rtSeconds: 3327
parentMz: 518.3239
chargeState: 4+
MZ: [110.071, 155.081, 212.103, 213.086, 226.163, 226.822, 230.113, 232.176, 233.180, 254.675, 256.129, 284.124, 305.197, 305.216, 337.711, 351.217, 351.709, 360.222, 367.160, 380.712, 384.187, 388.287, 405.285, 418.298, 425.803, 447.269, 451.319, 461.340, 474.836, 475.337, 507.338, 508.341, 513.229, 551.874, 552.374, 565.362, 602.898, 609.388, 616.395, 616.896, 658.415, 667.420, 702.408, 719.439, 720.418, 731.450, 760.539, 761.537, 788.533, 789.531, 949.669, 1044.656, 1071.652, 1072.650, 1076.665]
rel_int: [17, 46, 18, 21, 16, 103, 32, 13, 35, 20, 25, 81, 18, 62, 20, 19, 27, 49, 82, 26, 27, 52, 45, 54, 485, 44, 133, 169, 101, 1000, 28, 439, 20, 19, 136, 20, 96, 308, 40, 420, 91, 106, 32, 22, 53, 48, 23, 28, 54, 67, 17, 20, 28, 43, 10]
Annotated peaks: [(155.081, "internal PG"), (212.103, "internal TQ-H2O"), (226.163, "y1²⁺"), (230.113, "internal TQ"), (254.675, "y2²⁺"), (284.124, "internal PGE"), (305.197, "y3²⁺"), (305.216, "cleaved tag"), (360.222, "y4-H2O²⁺"), (418.298, "b1"), (425.803, "b2²⁺"), (451.319, "y1"), (475.337, "b3²⁺"), (508.341, "y2"), (513.229, "internal PGETQ"), (552.374, "b5²⁺"), (609.388, "y3"), (616.896, "b6²⁺"), (658.415, "b7-H2O²⁺"), (667.420, "b7²⁺"), (719.439, "y4-H2O"), (720.418, "y4-NH3"), (731.450, "b8²⁺"), (949.669, "b3")]
Interpretation: [TMTpro]-LK[TMTpro]VPGETQTGK[TMTpro] [99%]
PTMs: a TMTpro tag on the N-terminus, a TMTpro tag on K2 and a TMTpro tag on K11
Chemical formula: C74[13C]21H163N17[15N]6O26
Monoisotopic mass: 2069.2666 Da
Explained intensity: 73%
Bonds covered: 9 of 10
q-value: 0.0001
Stretches of unproven order: P4-G5

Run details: The proteins underwent trypsin digestion. The instrument in this experiment was Orbitrap Fusion Lumos.